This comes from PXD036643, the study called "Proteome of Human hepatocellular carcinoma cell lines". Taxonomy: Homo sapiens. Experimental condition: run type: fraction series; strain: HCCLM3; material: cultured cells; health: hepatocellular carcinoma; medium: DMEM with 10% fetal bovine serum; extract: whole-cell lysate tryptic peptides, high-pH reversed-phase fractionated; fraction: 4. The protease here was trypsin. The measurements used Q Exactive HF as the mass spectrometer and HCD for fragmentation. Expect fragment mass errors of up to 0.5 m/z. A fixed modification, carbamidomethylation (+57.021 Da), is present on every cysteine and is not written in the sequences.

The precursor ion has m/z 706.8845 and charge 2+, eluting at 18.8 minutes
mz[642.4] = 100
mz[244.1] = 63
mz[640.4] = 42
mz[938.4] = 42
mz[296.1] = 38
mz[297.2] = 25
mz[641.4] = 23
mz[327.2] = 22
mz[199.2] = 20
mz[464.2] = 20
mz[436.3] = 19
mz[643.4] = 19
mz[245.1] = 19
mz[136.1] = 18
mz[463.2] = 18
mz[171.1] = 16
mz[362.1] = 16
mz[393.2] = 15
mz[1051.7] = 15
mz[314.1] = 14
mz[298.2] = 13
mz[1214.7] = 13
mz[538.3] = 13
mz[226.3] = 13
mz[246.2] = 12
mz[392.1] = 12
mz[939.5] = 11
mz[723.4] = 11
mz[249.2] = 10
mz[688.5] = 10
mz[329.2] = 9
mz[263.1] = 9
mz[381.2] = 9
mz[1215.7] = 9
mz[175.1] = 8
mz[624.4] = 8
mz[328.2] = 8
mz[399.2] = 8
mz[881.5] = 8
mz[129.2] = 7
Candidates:
#1 VVYIGSAGKPHER - 99%
Modifications: none
Formula: C63H101N19O18
Share of listed intensity explained: 26%
Bond coverage: 7 of 12
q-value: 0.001
Protein match: Probable ATP-dependent RNA helicase DDX23 (DDX23, Q9BUQ8)
Measured neutral mass: 1411.754 Da
Peptide ends: one end was not made by the enzyme
Stretches of unproven order: S6-A7, G8-K9, P10-E12
Marked peaks:
136.1  immonium Y
171.1  a2
175.1  y1
199.2  b2
362.1  b3 or y6^2
538.3  y4
723.4  y6
881.5  y8
938.4  y9
939.5  y9 isotope
1051.7  y10
1214.7  y11
1215.7  y11 isotope